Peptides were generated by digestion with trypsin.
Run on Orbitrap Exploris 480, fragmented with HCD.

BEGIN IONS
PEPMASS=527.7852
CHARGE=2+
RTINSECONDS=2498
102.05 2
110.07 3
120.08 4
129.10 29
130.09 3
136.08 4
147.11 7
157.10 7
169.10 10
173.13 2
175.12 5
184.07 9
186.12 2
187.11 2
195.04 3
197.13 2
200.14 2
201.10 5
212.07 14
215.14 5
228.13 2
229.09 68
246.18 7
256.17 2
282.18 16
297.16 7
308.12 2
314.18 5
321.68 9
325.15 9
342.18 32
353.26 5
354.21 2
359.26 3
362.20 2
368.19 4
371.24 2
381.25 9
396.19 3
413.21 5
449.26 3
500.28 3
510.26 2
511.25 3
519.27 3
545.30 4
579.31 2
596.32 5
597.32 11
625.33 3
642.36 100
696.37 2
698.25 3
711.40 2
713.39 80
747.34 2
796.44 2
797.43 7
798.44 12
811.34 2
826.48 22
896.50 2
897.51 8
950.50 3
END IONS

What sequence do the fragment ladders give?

The precursor at m/z 527.7852 with charge 2+ has a neutral mass of 1053.556 Da.

y series read C-terminus first; origin at water plus a proton (19.018):
y1 175.12: +156.10 = R
y3 371.24: +196.12 = maybe P + V; order not shown
y5 545.30: +174.06 = a mass that would fit S + S
y6 642.36: +97.06 = P
y7 713.39: +71.03 = A
y8 826.48: +113.09 = L/I
Taking the last y ion from MH+ leaves 228.08 = maybe M + P, or N + N; order not shown

b-ion ladder, read starting at the N-terminus, from a single proton (1.007):
b2 229.09: +228.08 = maybe M + P, or N + N; order not shown
b3 342.18: +113.09 = L/I
b4 413.21: +71.03 = A

That gives <228.08>LAP<174.06><196.12>R; these steps do not settle the rest. Mass does not tell L from I, so L stands for either.

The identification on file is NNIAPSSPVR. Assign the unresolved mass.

228.08 Da is NN, whose residues add up to 228.086.
174.06 Da is SS, whose residues add up to 174.064.
196.12 Da is PV, whose residues add up to 196.121.
Peptide mass: 1053.557 Da (calculated).

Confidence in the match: secure
Marked peaks: 642.36 is y6 | 713.39 is y7 | 229.09 is b2 | 342.18 is b3 | 826.48 is y8 | 282.18 is internal IAP | 212.07 is b2-NH3 | 169.10 is internal AP | 325.15 is b3-NH3 | 321.68 is y6(2+) | 201.10 is a2 | 175.12 is y1 | 314.18 is a3 | 413.21 is b4 | 545.30 is y5 | 396.19 is b4-NH3 | 519.27 is precursor-NH3(2+) | 625.33 is y6-NH3 | 200.14 is internal NI-CO | 228.13 is internal NI | 197.13 is internal PV | 371.24 is y3 | 354.21 is y3-NH3 | 696.37 is y7-NH3
Another precursor seems to contribute: GVVSLPHGTGK/2 at m/z 526.30, with 147.11 is y1 | 157.10 is b2 | 256.17 is b3 | 362.20 is y4 | 596.32 is y6 | 796.44 is y8